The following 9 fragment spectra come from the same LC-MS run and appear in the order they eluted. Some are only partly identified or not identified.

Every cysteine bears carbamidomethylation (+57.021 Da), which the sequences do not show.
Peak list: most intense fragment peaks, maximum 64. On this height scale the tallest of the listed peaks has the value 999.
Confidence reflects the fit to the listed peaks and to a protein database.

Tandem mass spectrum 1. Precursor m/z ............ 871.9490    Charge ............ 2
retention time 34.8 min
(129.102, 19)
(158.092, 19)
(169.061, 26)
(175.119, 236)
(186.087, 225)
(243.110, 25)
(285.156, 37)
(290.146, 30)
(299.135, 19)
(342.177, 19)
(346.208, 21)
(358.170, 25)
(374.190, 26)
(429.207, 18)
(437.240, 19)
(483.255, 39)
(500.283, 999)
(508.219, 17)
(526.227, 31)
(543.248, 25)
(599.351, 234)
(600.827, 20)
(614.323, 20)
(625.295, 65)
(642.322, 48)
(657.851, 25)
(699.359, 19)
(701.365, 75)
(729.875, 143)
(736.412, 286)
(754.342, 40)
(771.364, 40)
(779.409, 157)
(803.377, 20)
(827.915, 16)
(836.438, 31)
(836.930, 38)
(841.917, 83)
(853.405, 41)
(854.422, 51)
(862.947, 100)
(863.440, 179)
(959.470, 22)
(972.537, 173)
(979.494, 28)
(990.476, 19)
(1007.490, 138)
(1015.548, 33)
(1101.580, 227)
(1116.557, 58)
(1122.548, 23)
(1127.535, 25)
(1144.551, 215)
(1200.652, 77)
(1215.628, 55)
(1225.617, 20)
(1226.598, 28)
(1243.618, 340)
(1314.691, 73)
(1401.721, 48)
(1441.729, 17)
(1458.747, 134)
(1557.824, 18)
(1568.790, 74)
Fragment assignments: none
Plausible peptides: no reliable match

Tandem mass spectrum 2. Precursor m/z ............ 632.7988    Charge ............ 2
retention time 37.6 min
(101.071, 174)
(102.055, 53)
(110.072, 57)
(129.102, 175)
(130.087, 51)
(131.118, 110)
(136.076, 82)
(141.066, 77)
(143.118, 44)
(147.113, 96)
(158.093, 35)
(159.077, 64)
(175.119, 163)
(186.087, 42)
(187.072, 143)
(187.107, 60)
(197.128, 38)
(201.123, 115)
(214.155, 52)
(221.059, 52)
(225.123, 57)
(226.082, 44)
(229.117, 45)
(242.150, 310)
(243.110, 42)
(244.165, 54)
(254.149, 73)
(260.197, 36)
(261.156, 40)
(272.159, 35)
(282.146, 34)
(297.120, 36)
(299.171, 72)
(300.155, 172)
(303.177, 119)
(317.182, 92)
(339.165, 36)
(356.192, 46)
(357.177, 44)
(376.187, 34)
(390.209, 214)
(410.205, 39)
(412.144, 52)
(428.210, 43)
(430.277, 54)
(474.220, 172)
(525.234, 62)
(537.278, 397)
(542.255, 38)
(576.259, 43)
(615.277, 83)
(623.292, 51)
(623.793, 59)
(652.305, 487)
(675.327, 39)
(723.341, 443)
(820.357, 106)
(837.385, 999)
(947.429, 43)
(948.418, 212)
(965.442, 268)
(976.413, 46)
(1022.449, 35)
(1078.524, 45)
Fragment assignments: none
Plausible peptides: no confident match

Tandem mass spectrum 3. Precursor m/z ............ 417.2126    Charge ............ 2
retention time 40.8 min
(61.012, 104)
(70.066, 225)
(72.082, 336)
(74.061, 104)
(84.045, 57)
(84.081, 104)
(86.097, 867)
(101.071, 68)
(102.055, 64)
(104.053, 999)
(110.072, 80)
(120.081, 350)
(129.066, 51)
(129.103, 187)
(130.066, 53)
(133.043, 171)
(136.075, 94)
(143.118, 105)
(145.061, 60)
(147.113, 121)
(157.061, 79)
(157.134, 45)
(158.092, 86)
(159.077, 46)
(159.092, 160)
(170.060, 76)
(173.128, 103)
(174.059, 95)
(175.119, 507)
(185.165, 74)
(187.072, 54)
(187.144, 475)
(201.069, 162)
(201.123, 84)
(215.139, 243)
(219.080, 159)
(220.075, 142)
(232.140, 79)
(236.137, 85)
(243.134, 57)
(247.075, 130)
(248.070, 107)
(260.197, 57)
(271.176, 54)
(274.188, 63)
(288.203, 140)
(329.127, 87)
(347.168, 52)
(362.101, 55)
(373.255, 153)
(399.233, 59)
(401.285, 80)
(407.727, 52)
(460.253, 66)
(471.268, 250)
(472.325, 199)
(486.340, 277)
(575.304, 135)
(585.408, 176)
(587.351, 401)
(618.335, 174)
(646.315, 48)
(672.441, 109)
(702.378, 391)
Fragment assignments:
175.12,y1
288.20,y2
401.29,y3
472.33,y4
587.35,y5
702.38,y6
247.08,b2
362.10,b3
158.09,y1-NH3
271.18,y2-NH3
219.08,a2
86.10,immonium L/I
104.05,immonium M
Plausible peptides:
  MDDALIR (prob. 0.90)
Mods: none
Elemental formula: C34H60N10O12S
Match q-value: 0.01
Source protein: DNA polymerase I (polA, A0A3G8M4Y1)
Another precursor seems to contribute: CSVLVVR [z=2] - b2 248.07, y2 274.19, y3 373.26, y4 486.34, y5 585.41, y6 672.44

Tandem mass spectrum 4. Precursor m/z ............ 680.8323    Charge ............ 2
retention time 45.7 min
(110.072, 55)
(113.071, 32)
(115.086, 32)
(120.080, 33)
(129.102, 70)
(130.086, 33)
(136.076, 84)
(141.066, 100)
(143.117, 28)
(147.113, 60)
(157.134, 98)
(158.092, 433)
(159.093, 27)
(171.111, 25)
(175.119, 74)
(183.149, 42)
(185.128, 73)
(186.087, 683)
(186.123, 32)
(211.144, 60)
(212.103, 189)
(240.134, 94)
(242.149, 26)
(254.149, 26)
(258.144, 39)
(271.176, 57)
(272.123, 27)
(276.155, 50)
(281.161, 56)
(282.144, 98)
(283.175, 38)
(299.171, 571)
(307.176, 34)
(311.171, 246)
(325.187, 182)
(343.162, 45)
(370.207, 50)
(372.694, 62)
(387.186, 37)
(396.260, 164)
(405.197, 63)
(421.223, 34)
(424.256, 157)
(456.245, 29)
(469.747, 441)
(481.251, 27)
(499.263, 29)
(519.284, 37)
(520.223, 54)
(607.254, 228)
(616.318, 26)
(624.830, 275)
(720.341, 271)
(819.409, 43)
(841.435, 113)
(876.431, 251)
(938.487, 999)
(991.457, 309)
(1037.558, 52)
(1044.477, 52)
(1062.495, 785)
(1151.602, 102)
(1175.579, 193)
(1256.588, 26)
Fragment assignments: none
Plausible peptides: not identified
Some peaks fit a peptide that may have been co-isolated: IPNVPPHTVTMR [z=2] - y1 175.12, b2 211.14, b3 325.19, b4 424.26, y7 841.44, y8 938.49, y9 1037.56, y10 1151.60

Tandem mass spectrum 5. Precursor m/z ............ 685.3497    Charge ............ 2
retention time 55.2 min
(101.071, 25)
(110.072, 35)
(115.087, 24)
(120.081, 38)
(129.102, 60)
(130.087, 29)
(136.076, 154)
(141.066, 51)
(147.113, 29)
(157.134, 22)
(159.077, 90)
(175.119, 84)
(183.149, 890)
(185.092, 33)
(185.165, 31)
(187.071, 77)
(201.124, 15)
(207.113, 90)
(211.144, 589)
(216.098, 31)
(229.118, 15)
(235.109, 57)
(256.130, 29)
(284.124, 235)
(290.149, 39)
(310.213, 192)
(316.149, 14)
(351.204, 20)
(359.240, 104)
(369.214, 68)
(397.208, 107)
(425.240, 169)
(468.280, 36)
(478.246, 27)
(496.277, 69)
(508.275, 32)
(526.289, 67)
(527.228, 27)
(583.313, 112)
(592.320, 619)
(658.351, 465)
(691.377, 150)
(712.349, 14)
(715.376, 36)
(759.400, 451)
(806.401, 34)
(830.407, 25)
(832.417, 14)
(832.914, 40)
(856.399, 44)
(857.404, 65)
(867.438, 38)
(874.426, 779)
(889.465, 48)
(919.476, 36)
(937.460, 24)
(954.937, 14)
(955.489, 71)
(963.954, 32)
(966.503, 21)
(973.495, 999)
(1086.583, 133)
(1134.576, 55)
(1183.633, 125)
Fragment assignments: none
Plausible peptides: none found

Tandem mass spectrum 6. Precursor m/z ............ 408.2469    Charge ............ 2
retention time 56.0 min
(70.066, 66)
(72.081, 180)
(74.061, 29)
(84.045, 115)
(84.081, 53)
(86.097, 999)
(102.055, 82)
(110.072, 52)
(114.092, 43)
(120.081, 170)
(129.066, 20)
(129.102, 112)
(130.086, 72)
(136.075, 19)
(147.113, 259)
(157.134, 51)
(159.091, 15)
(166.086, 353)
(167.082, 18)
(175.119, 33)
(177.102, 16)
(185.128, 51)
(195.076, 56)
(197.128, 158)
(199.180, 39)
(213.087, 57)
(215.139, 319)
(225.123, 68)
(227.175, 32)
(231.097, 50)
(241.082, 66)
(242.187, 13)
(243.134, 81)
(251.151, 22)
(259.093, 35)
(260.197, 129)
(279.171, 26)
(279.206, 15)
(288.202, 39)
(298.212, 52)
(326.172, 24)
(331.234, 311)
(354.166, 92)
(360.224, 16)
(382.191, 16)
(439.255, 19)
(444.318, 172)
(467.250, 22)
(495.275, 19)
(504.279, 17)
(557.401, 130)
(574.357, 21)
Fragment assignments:
147.11,y1
260.20,y2
331.23,y3
444.32,y4
557.40,y5
279.21,y5^2+
259.09,b2
129.10,y1-H2O
130.09,y1-NH3
242.19,y2-H2O
241.08,b2-H2O
354.17,b3-H2O
467.25,b4-H2O
102.06,a1
231.10,a2
157.13,internal-LA-CO
185.13,internal-LA
199.18,internal-LL-CO
215.14,internal-EL-CO
225.12,internal-EL-H2O
227.18,internal-LL
243.13,internal-EL
298.21,internal-LLA
84.05,immonium E-H2O
84.08,immonium K-NH3
86.10,immonium L/I
Plausible peptides:
  EELLALK (prob. 0.90)
Mods: none
Elemental formula: C37H66N8O12
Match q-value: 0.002
Source protein: histidine kinase (F7D13_07275, A0ABX6EKB4)

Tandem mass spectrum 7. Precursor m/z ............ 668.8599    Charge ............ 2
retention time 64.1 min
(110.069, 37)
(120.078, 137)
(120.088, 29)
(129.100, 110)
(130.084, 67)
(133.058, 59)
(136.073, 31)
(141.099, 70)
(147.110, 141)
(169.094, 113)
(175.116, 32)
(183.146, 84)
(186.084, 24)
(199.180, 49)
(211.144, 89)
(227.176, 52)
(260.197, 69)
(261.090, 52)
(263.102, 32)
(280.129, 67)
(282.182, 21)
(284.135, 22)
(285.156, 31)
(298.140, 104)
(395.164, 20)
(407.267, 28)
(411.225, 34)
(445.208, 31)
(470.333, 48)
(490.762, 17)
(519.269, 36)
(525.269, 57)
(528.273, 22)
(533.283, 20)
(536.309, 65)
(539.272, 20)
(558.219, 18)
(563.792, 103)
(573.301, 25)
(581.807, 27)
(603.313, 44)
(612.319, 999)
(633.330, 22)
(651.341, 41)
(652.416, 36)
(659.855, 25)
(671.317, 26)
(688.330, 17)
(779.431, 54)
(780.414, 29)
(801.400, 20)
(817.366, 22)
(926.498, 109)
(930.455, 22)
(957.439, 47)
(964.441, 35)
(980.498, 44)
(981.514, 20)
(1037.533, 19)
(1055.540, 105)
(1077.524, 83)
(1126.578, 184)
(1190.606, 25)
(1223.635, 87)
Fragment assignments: none
Plausible peptides: no peptide assigned

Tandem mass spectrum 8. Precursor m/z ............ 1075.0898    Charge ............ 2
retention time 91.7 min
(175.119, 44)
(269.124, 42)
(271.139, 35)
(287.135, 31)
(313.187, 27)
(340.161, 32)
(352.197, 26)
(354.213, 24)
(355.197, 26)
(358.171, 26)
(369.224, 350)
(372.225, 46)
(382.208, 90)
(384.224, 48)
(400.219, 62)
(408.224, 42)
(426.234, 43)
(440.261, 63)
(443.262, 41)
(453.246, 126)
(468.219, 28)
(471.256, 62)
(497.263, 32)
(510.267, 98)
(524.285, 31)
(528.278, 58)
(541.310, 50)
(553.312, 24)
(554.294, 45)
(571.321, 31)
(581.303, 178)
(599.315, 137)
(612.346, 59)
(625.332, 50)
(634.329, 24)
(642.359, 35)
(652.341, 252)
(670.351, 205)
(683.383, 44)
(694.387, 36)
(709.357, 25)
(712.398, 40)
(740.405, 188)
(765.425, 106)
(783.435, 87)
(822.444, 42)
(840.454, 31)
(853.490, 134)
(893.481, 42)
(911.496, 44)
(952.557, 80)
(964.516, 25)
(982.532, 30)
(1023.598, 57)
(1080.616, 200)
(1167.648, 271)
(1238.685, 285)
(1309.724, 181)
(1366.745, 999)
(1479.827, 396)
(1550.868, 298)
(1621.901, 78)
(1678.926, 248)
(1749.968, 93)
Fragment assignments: none
Plausible peptides: unassigned

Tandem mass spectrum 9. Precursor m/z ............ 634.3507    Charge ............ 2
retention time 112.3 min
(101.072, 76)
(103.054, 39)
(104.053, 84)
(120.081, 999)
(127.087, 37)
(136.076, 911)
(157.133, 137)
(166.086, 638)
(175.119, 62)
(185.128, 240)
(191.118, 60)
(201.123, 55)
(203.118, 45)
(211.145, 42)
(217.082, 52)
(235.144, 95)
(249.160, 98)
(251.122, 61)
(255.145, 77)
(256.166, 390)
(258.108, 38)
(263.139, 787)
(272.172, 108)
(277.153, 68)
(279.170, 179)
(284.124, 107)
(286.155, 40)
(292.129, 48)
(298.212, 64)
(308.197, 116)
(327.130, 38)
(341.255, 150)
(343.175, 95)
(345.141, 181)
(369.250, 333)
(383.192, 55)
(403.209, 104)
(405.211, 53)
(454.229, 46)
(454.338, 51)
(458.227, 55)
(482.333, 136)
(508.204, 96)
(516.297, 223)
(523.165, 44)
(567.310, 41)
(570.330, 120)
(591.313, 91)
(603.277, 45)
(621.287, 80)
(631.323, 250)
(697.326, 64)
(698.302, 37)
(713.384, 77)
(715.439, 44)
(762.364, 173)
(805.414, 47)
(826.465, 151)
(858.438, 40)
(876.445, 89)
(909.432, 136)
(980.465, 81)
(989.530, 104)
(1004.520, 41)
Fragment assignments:
166.09,y1
279.17,y2
185.13,b2
256.17,b3
369.25,b4
482.33,b5
826.47,b8
989.53,b9
157.13,a2
341.26,a4
454.34,a5
201.12,internal-IS
217.08,internal-SE
249.16,internal-YL-CO
258.11,internal-EQ
277.15,internal-YL
292.13,internal-QY
298.21,internal-ALI
327.13,internal-SEQ-H2O
345.14,internal-SEQ
405.21,internal-QYL
458.23,internal-ISEQ
508.20,internal-SEQY
101.07,immonium Q
120.08,immonium F
136.08,immonium Y
Plausible peptides:
  LAALISEQYLF (prob. 0.90)
Mods: none
Elemental formula: C61H94N12O17
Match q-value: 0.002

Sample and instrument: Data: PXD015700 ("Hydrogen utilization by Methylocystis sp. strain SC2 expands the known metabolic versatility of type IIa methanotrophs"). Sample organism: Methylocystis hydrogenophila. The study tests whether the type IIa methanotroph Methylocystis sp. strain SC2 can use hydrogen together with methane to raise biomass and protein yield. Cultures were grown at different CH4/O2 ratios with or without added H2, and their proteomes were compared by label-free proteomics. Cell pellets lysed by sonication in 2% sodium deoxycholate with TCEP at 95 °C, alkylated with iodoacetamide, digested with LysC and trypsin, SDC removed with TFA, C18 desalted; label-free LC-MS/MS on Q Exactive. The sample: strain: SC2; material: cells. Cleavage enzyme: trypsin. The instrument in this experiment was Q Exactive.